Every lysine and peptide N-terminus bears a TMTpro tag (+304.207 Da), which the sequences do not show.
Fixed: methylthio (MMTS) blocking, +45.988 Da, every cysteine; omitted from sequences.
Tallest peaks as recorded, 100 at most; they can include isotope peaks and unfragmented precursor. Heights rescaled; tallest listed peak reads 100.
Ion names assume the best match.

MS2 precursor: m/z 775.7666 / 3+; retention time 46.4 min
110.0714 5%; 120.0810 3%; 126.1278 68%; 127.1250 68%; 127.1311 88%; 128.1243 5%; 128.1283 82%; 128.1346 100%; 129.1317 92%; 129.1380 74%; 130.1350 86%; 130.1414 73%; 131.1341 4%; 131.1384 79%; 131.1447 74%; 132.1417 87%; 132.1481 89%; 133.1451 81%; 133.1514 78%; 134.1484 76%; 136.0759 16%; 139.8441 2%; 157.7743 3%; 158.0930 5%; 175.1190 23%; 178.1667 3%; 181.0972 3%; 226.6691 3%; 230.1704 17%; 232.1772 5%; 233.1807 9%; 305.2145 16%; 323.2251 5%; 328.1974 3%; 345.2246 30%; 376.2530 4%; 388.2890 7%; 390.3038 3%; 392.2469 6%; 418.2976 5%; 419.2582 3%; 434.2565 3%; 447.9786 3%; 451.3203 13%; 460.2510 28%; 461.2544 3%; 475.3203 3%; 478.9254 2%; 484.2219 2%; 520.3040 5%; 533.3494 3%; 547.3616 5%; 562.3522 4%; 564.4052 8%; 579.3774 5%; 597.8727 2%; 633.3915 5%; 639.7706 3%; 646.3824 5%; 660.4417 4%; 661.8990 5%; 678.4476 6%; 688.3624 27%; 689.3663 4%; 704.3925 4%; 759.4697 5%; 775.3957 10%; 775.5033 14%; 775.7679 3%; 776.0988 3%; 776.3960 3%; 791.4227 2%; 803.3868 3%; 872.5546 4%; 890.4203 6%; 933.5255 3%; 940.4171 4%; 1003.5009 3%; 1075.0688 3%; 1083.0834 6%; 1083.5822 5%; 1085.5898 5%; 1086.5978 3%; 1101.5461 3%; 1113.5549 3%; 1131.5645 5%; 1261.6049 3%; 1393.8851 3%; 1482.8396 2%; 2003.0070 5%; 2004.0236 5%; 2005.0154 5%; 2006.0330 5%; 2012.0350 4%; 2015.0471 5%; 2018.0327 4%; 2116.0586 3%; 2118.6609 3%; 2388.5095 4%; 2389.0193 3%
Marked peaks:
| m/z | ion |
|---|---|
| 175.1190 | y1+ +R |
| 345.2246 | y3+ +AV |
| 460.2510 | y4+ +D |
| 688.3624 | y6+ +ID |
| 803.3868 | y7+ +D |
| 890.4203 | y8+ +S |
| 1003.5009 | y9+ +I |
| 1131.5645 | y10+ +Q |
| 392.2469 | b1+ +S |
| 520.3040 | b2+ +Q |
| 633.3915 | b3+ +L |
| 533.3494 | b4++ +K |
| 597.8727 | b5++ +E |
| 661.8990 | b6++ +Q |
| 933.5255 | b11++ |
| 158.0930 | y1-NH3+ |
| 328.1974 | y3-NH3+ |
| 1113.5549 | y10-H2O+ |
| 775.7679 | p+++ |
| 305.2145 | intact tag |
| 126.1278 | reporter |
| 127.1250 | reporter |
| 127.1311 | reporter |
| 128.1243 | reporter |
| 128.1283 | reporter |
| 128.1346 | reporter |
| 129.1317 | reporter |
| 129.1380 | reporter |
| 130.1350 | reporter |
| 130.1414 | reporter |
| 131.1341 | reporter |
| 131.1384 | reporter |
| 131.1447 | reporter |
| 132.1417 | reporter |
| 132.1481 | reporter |
| 133.1451 | reporter |
| 133.1514 | reporter |
| 134.1484 | reporter |
| 461.2544 | y4+ isotope |
| 689.3663 | y6+ isotope |
| 776.0988 | p+++ isotope |
Match: SQLKEQISDIDDAVR (99%)
Chemical formula: C87[13C]14H171N23[15N]4O34
Calculated monoisotopic mass: 2324.2833 Da
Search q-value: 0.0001
Source protein: Activated RNA polymerase II transcriptional coactivator p15 (SUB1, P53999)
Location: 111-125
Species: Homo sapiens
Peptide ends: one end was not made by the enzyme

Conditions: Sample organism: Homo sapiens. Sample conditions: strain: LNCaP; material: nuclear lysate. Proteins were subjected to digestion with trypsin. Instrument: Orbitrap Exploris 480, HCD.